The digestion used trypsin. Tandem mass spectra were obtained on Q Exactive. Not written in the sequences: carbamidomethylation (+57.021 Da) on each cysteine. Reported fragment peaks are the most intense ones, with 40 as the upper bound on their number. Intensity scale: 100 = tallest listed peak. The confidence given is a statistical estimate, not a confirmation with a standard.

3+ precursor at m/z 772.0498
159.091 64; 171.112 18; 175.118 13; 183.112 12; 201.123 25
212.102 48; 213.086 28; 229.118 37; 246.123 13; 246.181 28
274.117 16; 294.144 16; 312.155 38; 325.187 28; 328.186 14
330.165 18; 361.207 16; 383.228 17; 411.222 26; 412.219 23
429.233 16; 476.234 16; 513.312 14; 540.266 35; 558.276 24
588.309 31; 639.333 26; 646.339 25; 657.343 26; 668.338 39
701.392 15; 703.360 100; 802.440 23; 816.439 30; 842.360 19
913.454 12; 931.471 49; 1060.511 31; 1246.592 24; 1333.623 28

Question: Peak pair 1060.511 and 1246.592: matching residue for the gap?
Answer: A difference of 186.081 is observed; it matches tryptophan (W), residue mass 186.079.

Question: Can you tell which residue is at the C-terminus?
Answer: Lysine, K.

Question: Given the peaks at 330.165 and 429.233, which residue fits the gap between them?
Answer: A residue mass of 99.068, that of valine (V), matches the observed gap of 99.068.

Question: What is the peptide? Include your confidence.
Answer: ETVVEVPNISWEDIGGLDDVK
Chance of being right: 99%
Other possibilities: -

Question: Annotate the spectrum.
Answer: 246.18 = y2; 361.21 = y3; 476.23 = y4; 646.34 = y6; 703.36 = y7; 816.44 = y8; 931.47 = y9; 1060.51 = y10; 1246.59 = y11; 1333.62 = y12; 330.17 = b3; 429.23 = b4; 558.28 = b5; 657.34 = b6; 913.45 = y9-H2O; 213.09 = b2-H2O; 312.16 = b3-H2O; 411.22 = b4-H2O; 540.27 = b5-H2O; 639.33 = b6-H2O; 171.11 = internal IG; 183.11 = internal TV-H2O; 201.12 = internal TV; 212.10 = internal PN; 229.12 = internal VE; 246.12 = internal SW-CO; 274.12 = internal SW; 325.19 = internal PNI; 328.19 = internal VVE; 412.22 = internal PNIS; 159.09 = immonium W

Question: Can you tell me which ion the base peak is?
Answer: The ion y7 gives the peak at m/z 703.360; it corresponds to the last 7 residues (GGLDDVK), charge 1+.

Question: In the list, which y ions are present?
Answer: y2, y3, y4, y6, y7, y8, y9, y10, y11 and y12.

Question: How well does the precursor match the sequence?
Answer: The calculated m/z equals 772.0532; accordingly, the error equals -4.3 ppm.

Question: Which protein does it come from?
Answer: Transitional endoplasmic reticulum ATPase (vcp, A0A8C4HW56), residues 479 to 499.